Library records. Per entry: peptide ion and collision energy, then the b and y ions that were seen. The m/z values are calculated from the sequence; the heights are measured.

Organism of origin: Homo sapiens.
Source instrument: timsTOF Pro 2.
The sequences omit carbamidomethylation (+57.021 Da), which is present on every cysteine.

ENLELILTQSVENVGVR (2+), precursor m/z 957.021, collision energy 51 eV
m/z = 244.093 intensity = 30 ion = b2+
m/z = 357.177 intensity = 48 ion = b3+
m/z = 430.277 intensity = 15 ion = y4+
m/z = 486.219 intensity = 39 ion = b4+
m/z = 544.320 intensity = 35 ion = y5+
m/z = 599.304 intensity = 100 ion = b5+
m/z = 673.363 intensity = 24 ion = y6+
m/z = 712.388 intensity = 25 ion = b6+
m/z = 772.431 intensity = 24 ion = y7+
m/z = 825.472 intensity = 17 ion = b7+
m/z = 859.463 intensity = 27 ion = y8+
m/z = 926.519 intensity = 39 ion = b8+
m/z = 987.522 intensity = 43 ion = y9+
m/z = 1088.569 intensity = 22 ion = y10+
m/z = 1201.654 intensity = 31 ion = y11+
m/z = 1314.738 intensity = 23 ion = y12+
m/z = 1369.721 intensity = 20 ion = b12+
m/z = 1427.822 intensity = 19 ion = y13+

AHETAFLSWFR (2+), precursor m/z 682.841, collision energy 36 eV
m/z = 322.187 intensity = 70 ion = y2+
m/z = 338.146 intensity = 51 ion = b3+
m/z = 439.194 intensity = 100 ion = b4+
m/z = 510.231 intensity = 37 ion = b5+
m/z = 595.299 intensity = 46 ion = y4+
m/z = 657.299 intensity = 41 ion = b6+
m/z = 708.383 intensity = 53 ion = y5+
m/z = 770.383 intensity = 54 ion = b7+
m/z = 855.451 intensity = 68 ion = y6+
m/z = 926.488 intensity = 34 ion = y7+
m/z = 1027.536 intensity = 35 ion = y8+
m/z = 1156.579 intensity = 36 ion = y9+

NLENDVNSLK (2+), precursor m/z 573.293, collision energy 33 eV
m/z = 228.134 intensity = 22 ion = b2+
m/z = 461.272 intensity = 31 ion = y4+
m/z = 560.340 intensity = 28 ion = y5+
m/z = 586.247 intensity = 27 ion = b5+
m/z = 675.367 intensity = 31 ion = y6+
m/z = 685.315 intensity = 28 ion = b6+
m/z = 789.410 intensity = 26 ion = y7+
m/z = 918.453 intensity = 100 ion = y8+
m/z = 1031.537 intensity = 30 ion = y9+

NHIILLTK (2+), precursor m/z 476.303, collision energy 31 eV
m/z = 248.160 intensity = 18 ion = y2+
m/z = 252.109 intensity = 53 ion = b2+
m/z = 361.245 intensity = 44 ion = y3+
m/z = 365.193 intensity = 70 ion = b3+
m/z = 474.329 intensity = 23 ion = y4+
m/z = 478.277 intensity = 88 ion = b4+
m/z = 587.413 intensity = 100 ion = y5+
m/z = 591.361 intensity = 51 ion = b5+
m/z = 700.497 intensity = 33 ion = y6+
m/z = 704.445 intensity = 13 ion = b6+

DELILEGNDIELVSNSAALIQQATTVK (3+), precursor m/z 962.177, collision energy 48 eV
m/z = 245.077 intensity = 21 ion = b2+
m/z = 324.190 intensity = 5 ion = y6++
m/z = 347.229 intensity = 6 ion = y3+
m/z = 358.161 intensity = 100 ion = b3+
m/z = 388.219 intensity = 8 ion = y7++
m/z = 444.761 intensity = 4 ion = y8++
m/z = 448.277 intensity = 19 ion = y4+
m/z = 471.245 intensity = 40 ion = b4+
m/z = 501.303 intensity = 7 ion = y9++
m/z = 519.314 intensity = 10 ion = y5+
m/z = 536.822 intensity = 2 ion = y10++
m/z = 572.340 intensity = 5 ion = y11++
m/z = 584.329 intensity = 25 ion = b5+
m/z = 615.856 intensity = 1 ion = y12++
m/z = 647.372 intensity = 16 ion = y6+
m/z = 713.372 intensity = 18 ion = b6+
m/z = 765.928 intensity = 7 ion = y15++
m/z = 770.393 intensity = 6 ion = b7+
m/z = 775.431 intensity = 42 ion = y7+
m/z = 884.436 intensity = 11 ion = b8+
m/z = 888.515 intensity = 34 ion = y8+
m/z = 999.463 intensity = 5 ion = b9+
m/z = 1001.599 intensity = 19 ion = y9+
m/z = 1072.636 intensity = 20 ion = y10+
m/z = 1086.579 intensity = 6 ion = y21++
m/z = 1112.547 intensity = 9 ion = b10+
m/z = 1143.673 intensity = 10 ion = y11+
m/z = 1151.100 intensity = 3 ion = y22++
m/z = 1207.642 intensity = 4 ion = y23++
m/z = 1230.705 intensity = 5 ion = y12+
m/z = 1241.590 intensity = 4 ion = b11+
m/z = 1264.184 intensity = 2 ion = y24++
m/z = 1344.748 intensity = 5 ion = y13+
m/z = 1354.674 intensity = 7 ion = b12+
m/z = 1431.780 intensity = 1 ion = y14+
m/z = 1453.742 intensity = 5 ion = b13+
m/z = 1530.849 intensity = 2 ion = y15+
m/z = 1643.933 intensity = 1 ion = y16+

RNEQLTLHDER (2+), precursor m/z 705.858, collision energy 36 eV
m/z = 304.162 intensity = 50 ion = y2+
m/z = 419.188 intensity = 94 ion = y3+
m/z = 556.247 intensity = 49 ion = y4+
m/z = 669.331 intensity = 80 ion = y5+
m/z = 855.468 intensity = 47 ion = b7+
m/z = 992.527 intensity = 89 ion = b8+
m/z = 1011.522 intensity = 100 ion = y8+
m/z = 1107.554 intensity = 10 ion = b9+
m/z = 1140.564 intensity = 66 ion = y9+

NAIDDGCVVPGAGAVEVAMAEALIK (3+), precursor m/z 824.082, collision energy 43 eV
m/z = 260.197 intensity = 14 ion = y2+
m/z = 299.171 intensity = 17 ion = b3+
m/z = 373.281 intensity = 25 ion = y3+
m/z = 414.198 intensity = 28 ion = b4+
m/z = 444.318 intensity = 42 ion = y4+
m/z = 529.225 intensity = 19 ion = b5+
m/z = 573.361 intensity = 21 ion = y5+
m/z = 586.247 intensity = 19 ion = b6+
m/z = 587.331 intensity = 11 ion = y11++
m/z = 644.398 intensity = 39 ion = y6+
m/z = 715.390 intensity = 9 ion = y15++
m/z = 746.277 intensity = 18 ion = b7+
m/z = 763.916 intensity = 100 ion = y16++
m/z = 775.438 intensity = 34 ion = y7+
m/z = 813.450 intensity = 18 ion = y17++
m/z = 845.346 intensity = 23 ion = b8+
m/z = 846.475 intensity = 67 ion = y8+
m/z = 944.414 intensity = 87 ion = b9+
m/z = 945.544 intensity = 34 ion = y9+
m/z = 1041.467 intensity = 6 ion = b10+
m/z = 1074.586 intensity = 20 ion = y10+
m/z = 1098.488 intensity = 23 ion = b11+
m/z = 1169.526 intensity = 8 ion = b12+
m/z = 1173.655 intensity = 13 ion = y11+
m/z = 1226.547 intensity = 18 ion = b13+
m/z = 1244.692 intensity = 13 ion = y12+
m/z = 1297.584 intensity = 15 ion = b14+
m/z = 1301.713 intensity = 30 ion = y13+
m/z = 1372.750 intensity = 9 ion = y14+
m/z = 1396.653 intensity = 8 ion = b15+
m/z = 1525.695 intensity = 15 ion = b16+
m/z = 1526.825 intensity = 6 ion = y16+

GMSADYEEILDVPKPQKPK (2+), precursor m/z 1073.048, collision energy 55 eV
m/z = 244.166 intensity = 78 ion = y2+
m/z = 276.101 intensity = 61 ion = b3+
m/z = 347.138 intensity = 75 ion = b4+
m/z = 372.261 intensity = 74 ion = y3+
m/z = 597.372 intensity = 56 ion = y5+
m/z = 625.229 intensity = 100 ion = b6+
m/z = 754.271 intensity = 36 ion = b7+
m/z = 822.520 intensity = 89 ion = y7+
m/z = 883.314 intensity = 51 ion = b8+
m/z = 921.588 intensity = 38 ion = y8+
m/z = 996.398 intensity = 69 ion = b9+
m/z = 1036.615 intensity = 69 ion = y9+
m/z = 1149.699 intensity = 27 ion = y10+
m/z = 1262.783 intensity = 11 ion = y11+
m/z = 1391.826 intensity = 19 ion = y12+

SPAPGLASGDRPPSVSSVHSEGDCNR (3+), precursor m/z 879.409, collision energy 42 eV
m/z = 256.129 intensity = 76 ion = b3+
m/z = 449.193 intensity = 59 ion = y3+
m/z = 594.325 intensity = 5 ion = b7+
m/z = 621.241 intensity = 53 ion = y5+
m/z = 695.360 intensity = 79 ion = b15++
m/z = 750.284 intensity = 51 ion = y6+
m/z = 831.926 intensity = 93 ion = b18++
m/z = 837.316 intensity = 66 ion = y7+
m/z = 853.405 intensity = 100 ion = b10+
m/z = 943.971 intensity = 64 ion = b20++
m/z = 978.435 intensity = 12 ion = y18++
m/z = 1021.951 intensity = 34 ion = y19++
m/z = 1057.469 intensity = 35 ion = y20++
m/z = 1142.522 intensity = 60 ion = y22++
m/z = 1191.049 intensity = 36 ion = y23++
m/z = 1226.567 intensity = 35 ion = y24++

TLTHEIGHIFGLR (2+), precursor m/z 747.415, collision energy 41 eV
m/z = 215.139 intensity = 76 ion = b2+
m/z = 345.224 intensity = 35 ion = y3+
m/z = 453.246 intensity = 65 ion = b4+
m/z = 492.293 intensity = 37 ion = y4+
m/z = 582.288 intensity = 56 ion = b5+
m/z = 605.377 intensity = 47 ion = y5+
m/z = 695.372 intensity = 37 ion = b6+
m/z = 742.436 intensity = 67 ion = y6+
m/z = 752.394 intensity = 35 ion = b7+
m/z = 799.457 intensity = 100 ion = y7+
m/z = 889.453 intensity = 32 ion = b8+
m/z = 912.541 intensity = 59 ion = y8+
m/z = 1002.537 intensity = 47 ion = b9+
m/z = 1041.584 intensity = 70 ion = y9+
m/z = 1178.643 intensity = 43 ion = y10+
m/z = 1279.691 intensity = 27 ion = y11+

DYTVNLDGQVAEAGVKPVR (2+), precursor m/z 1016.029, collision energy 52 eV
m/z = 371.240 intensity = 81 ion = y3+
m/z = 380.145 intensity = 67 ion = b3+
m/z = 499.335 intensity = 35 ion = y4+
m/z = 726.462 intensity = 100 ion = y7+
m/z = 855.505 intensity = 19 ion = y8+
m/z = 926.542 intensity = 11 ion = y9+
m/z = 1025.610 intensity = 43 ion = y10+
m/z = 1210.690 intensity = 92 ion = y12+
m/z = 1325.717 intensity = 20 ion = y13+
m/z = 1438.801 intensity = 27 ion = y14+
m/z = 1552.844 intensity = 28 ion = y15+

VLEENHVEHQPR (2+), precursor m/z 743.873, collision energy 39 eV
m/z = 272.172 intensity = 41 ion = y2+
m/z = 342.202 intensity = 100 ion = b3+
m/z = 537.289 intensity = 49 ion = y4+
m/z = 666.332 intensity = 44 ion = y5+
m/z = 722.347 intensity = 67 ion = b6+
m/z = 765.400 intensity = 82 ion = y6+
m/z = 821.415 intensity = 63 ion = b7+
m/z = 902.459 intensity = 36 ion = y7+
m/z = 950.458 intensity = 48 ion = b8+
m/z = 1016.502 intensity = 58 ion = y8+
m/z = 1087.517 intensity = 80 ion = b9+
m/z = 1215.575 intensity = 51 ion = b10+
m/z = 1274.587 intensity = 47 ion = y10+